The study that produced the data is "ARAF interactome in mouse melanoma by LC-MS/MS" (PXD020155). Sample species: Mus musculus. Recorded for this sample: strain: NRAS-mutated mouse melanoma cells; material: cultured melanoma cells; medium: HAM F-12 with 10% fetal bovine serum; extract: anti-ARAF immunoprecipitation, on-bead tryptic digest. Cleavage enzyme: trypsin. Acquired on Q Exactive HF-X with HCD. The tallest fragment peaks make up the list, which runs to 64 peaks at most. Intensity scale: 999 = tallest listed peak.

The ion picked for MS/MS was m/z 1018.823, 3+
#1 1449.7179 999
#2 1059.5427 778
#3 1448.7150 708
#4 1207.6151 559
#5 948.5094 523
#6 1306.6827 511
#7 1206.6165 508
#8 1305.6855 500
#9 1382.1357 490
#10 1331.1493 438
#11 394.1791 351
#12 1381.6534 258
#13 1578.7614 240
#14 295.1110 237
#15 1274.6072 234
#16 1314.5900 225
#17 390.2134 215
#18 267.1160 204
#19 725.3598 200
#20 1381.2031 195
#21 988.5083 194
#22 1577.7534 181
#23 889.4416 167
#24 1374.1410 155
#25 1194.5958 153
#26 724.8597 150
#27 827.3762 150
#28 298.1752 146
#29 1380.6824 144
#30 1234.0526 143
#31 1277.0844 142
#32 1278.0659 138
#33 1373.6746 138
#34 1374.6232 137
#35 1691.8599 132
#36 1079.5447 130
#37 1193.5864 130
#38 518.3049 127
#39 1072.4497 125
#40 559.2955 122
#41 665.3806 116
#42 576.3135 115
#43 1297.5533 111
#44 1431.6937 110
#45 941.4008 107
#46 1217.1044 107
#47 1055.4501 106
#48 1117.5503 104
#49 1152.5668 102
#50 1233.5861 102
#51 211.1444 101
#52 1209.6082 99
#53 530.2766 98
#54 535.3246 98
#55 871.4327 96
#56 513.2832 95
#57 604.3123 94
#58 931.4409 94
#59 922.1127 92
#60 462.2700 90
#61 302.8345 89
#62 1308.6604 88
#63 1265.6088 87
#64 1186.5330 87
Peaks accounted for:
* 535.32 = y4
* 1059.54 = y17^2+
* 1152.57 = y19^2+ +AD
* 1217.10 = y20^2+ +E
* 1274.61 = y21^2+ +D
* 1331.15 = y22^2+ +L
* 1380.68 = y23^2+ +V
* 295.11 = b2 +M[Oxidation]F
* 394.18 = b3 +V
* 1265.61 = y21-H2O^2+
* 1381.65 = b23-H2O^2+
* 1382.14 = b23-NH3^2+
* 267.12 = a2
Leading candidate: M[Oxidation]FVLDEADEMLSRGFKDQIYDIFQK, probability 0.90
Formula: C137H208N32O43S2; Intensity explained: 26%; Backbone bonds with an ion: 7 of 24; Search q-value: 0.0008; Measured neutral mass: 3053.447 Da; Order not shown by the fragments: M1-F2, A7-D8, E9-D21, I22-K25
Probable co-eluting peptide: KIGYNPDTVAFVPISGWNGDNMLEPSANMPWFKGWK, charge 4, m/z 1017.50; its peaks: y3 390.21, b4 462.27, b5 576.31, y5 665.38, b8 889.44, y7 948.51, b9 988.51, y8 1079.54, y9 1193.59, b11 1206.62, b12 1305.69, y12 1448.72, y13 1577.75